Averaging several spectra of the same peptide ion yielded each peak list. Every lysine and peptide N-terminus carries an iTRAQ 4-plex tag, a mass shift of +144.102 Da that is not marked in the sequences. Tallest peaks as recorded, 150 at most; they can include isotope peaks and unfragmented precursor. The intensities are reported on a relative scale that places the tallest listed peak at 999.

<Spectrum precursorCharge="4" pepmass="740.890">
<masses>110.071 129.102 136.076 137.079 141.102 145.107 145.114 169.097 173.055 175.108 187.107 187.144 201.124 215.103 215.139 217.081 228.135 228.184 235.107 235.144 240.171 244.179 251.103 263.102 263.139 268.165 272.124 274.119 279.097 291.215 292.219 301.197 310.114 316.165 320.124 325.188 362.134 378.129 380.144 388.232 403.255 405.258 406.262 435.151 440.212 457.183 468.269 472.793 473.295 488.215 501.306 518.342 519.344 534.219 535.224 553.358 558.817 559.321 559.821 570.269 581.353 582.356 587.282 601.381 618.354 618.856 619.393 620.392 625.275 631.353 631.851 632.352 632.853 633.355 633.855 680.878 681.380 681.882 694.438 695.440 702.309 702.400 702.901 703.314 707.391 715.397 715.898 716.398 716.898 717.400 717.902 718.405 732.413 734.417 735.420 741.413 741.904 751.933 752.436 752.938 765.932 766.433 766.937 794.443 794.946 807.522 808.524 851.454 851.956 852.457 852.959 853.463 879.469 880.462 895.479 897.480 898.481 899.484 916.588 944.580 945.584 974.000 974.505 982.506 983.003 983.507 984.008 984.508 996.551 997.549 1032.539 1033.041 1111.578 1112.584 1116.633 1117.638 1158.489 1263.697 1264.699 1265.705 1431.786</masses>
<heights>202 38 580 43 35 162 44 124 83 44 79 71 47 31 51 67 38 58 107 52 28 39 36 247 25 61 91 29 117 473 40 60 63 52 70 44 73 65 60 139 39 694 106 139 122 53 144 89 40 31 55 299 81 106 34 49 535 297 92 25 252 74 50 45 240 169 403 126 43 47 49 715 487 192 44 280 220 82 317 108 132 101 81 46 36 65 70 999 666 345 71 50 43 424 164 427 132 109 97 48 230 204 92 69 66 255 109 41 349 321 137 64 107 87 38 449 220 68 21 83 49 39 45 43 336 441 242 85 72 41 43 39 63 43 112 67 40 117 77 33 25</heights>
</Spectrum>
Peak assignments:
y1 +K: 291.215
y2 +N: 405.258
y3 +L: 518.342
y4 +T: 619.393
y5 +D: 734.417
y6 +Y: 897.480
y7 +V: 996.551
y8 +D: 1111.578
b1 +V: 244.179
b3 +SH: 468.269
b4 +L: 581.353
b5 +L: 694.438
b6 +I: 807.522
b7 +H: 944.580
b7^2: 472.793
b8^2 +G: 501.306
b9 +D: 1116.633
b9^2: 558.817
b10 +F: 1263.697
b10^2: 632.352
b11^2 +P: 680.878
b12 +A: 1431.786
b12^2: 716.398
b13^2 +V: 765.932
b14^2 +G: 794.443
b15^2 +D: 851.956
b17^2 +FD: 983.003
b18^2 +V: 1032.539
y2-NH3: 388.232
y4-H2O: 601.381
y6-H2O: 879.469
y6-NH3: 880.462
b12-H2O^2: 707.391
b17-H2O^2: 974.000
a4: 553.358
a7: 916.588
int. PA-CO: 141.102
int. PA: 169.097
int. GD: 173.055
int. DV-CO: 187.107
int. TL-CO: 187.144
int. DV: 215.103
int. TL: 215.139
int. DT: 217.081
int. LN: 228.135
int. DF-CO: 235.107
int. VY-CO: 235.144
int. YD-CO: 251.103
int. DF: 263.102
int. VY: 263.139
int. PAV: 268.165
int. VGD: 272.124
int. YD: 279.097
int. HGD: 310.114
int. FPA: 316.165
int. GDF: 320.124
int. PAVG: 325.188
int. YDT-H2O: 362.134
int. DFD: 378.129
int. YDT: 380.144
int. GDFD: 435.151
int. PAVGD: 440.212
int. HGDF: 457.183
int. PAVGDF: 587.282
imm(H): 110.071
imm(Y): 136.076
tag ion: 145.107
imm(Y) iso1: 137.079
y1 iso1: 292.219
y2 iso1: 406.262
b7^2 iso1: 473.295
y3 iso1: 519.344
b9^2 iso1: 559.321
b9^2 iso2: 559.821
b4 iso1: 582.356
y4 iso1: 620.392
b10^2 iso1: 632.853
b10^2 iso2: 633.355
b10^2 iso3: 633.855
b11^2 iso1: 681.380
b11^2 iso2: 681.882
b5 iso1: 695.440
b12^2 iso1: 716.898
b12^2 iso2: 717.400
b12^2 iso3: 717.902
y5 iso1: 735.420
b13^2 iso1: 766.433
b13^2 iso2: 766.937
b14^2 iso1: 794.946
b6 iso1: 808.524
b15^2 iso1: 852.457
b15^2 iso2: 852.959
b15^2 iso3: 853.463
y6 iso1: 898.481
y6 iso2: 899.484
b7 iso1: 945.584
b17-H2O^2 iso1: 974.505
b17^2 iso1: 983.507
b17^2 iso2: 984.008
b17^2 iso3: 984.508
y7 iso1: 997.549
b18^2 iso1: 1033.041
y8 iso1: 1112.584
b9 iso1: 1117.638
b10 iso1: 1264.699
b10 iso2: 1265.705
First choice: VSHLLIHGDFPAVGDFDVYDTLNK
Chance of being right: 0.99
Modifications: only the fixed ones | Source protein: Purine nucleoside phosphorylase (PNP, Q8I3X4) | Protein positions: 117-140

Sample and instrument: The specimen is from Plasmodium falciparum. Which fragmentation method? HCD.